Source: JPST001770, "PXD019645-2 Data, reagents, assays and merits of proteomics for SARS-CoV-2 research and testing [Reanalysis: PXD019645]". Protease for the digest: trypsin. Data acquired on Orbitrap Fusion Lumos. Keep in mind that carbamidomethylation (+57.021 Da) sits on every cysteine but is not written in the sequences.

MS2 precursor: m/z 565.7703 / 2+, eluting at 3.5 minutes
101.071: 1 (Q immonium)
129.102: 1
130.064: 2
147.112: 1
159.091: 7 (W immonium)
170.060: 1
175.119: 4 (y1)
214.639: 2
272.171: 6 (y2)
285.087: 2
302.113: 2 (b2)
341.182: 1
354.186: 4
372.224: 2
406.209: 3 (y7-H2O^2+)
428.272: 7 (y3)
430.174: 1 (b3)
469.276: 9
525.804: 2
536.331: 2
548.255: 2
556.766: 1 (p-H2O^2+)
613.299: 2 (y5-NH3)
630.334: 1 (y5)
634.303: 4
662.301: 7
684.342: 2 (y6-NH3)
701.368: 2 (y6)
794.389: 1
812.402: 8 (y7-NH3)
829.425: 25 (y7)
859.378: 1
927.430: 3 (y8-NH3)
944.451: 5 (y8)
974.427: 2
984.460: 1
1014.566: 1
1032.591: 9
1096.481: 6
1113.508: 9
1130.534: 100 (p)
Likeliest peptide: WDQASDRPR, probability 0.99
Formula: C47H71N17O16
Precursor error: -0.4 ppm
Matched intensity: 71%
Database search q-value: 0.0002
Precursor neutral mass: 1129.526 Da
Order not shown by the fragments: S5-D6